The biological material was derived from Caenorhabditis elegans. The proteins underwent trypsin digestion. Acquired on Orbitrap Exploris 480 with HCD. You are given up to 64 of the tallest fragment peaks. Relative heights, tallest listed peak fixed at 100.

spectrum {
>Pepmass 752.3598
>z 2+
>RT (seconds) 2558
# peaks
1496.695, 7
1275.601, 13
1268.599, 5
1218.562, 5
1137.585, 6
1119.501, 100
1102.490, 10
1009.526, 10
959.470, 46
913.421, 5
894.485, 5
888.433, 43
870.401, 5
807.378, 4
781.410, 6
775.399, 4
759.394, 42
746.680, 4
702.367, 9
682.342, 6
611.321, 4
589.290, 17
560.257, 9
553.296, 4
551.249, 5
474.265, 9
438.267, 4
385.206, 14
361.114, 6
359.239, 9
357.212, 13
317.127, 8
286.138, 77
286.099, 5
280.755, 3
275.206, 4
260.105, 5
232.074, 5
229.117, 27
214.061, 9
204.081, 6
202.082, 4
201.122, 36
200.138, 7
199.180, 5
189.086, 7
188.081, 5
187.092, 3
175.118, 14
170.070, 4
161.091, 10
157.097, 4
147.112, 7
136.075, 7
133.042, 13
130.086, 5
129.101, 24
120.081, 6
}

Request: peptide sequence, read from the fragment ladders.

The 2+ precursor ion, m/z 752.3598, has neutral mass 1502.705 Da.

In the y series, reading runs from the C-terminus and begins at water plus a proton (19.018):
y1 175.118: +156.100 = R
y3 359.239: +184.121 = a gap that may be A + L/I (this step gives no order)
y4 474.265: +115.026 = D
y5 589.290: +115.025 = D
y6 702.367: +113.077 = L/I
y7 759.394: +57.027 = G
y8 888.433: +129.039 = E
y9 959.470: +71.037 = A
y10 1119.501: +160.031 = C(+57.02)
y11 1218.562: +99.061 = V
y12 1275.601: +57.039 = G
How far from the last y ion to MH+? 228.11 = a gap that may be D + L/I, or E + V, or M + P (this step gives no order)

b series, read from the N-terminus, starting from a proton (1.007):
b2 229.117: +228.110 = a gap that may be D + L/I, or E + V, or M + P (this step gives no order)
b3 286.138: +57.021 = G
b4 385.206: +99.068 = V

These singly charged ions give only part of the sequence: [228.110]GVC[Carbamidomethyl]AEGLDD[184.121]R. Mass does not tell L from I, so L stands for either.

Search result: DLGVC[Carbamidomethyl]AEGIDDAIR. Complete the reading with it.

228.110: DL, 228.111 by calculation
184.121: AI, 184.121 by calculation
The whole peptide comes to 1502.704 Da, against 1502.705 measured.

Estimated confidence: 99%
Marked peaks:
  175.118 y1
  359.239 y3
  474.265 y4
  589.290 y5
  702.367 y6
  759.394 y7
  888.433 y8
  959.470 y9
  1119.501 y10
  560.257 y10 2+
  1218.562 y11
  1275.601 y12
  229.117 b2
  286.138 b3
  385.206 b4
  1102.490 y10-NH3
  551.249 y10-H2O 2+
  201.122 a2
  357.212 a4
  129.101 internal-GV-CO
  157.097 internal-GV
  204.081 internal-C[Carbamidomethyl]A-CO
  232.074 internal-C[Carbamidomethyl]A
  260.105 internal-VC[Carbamidomethyl]
  317.127 internal-GVC[Carbamidomethyl]
  361.114 internal-C[Carbamidomethyl]AE
  133.042 C(cam) immonium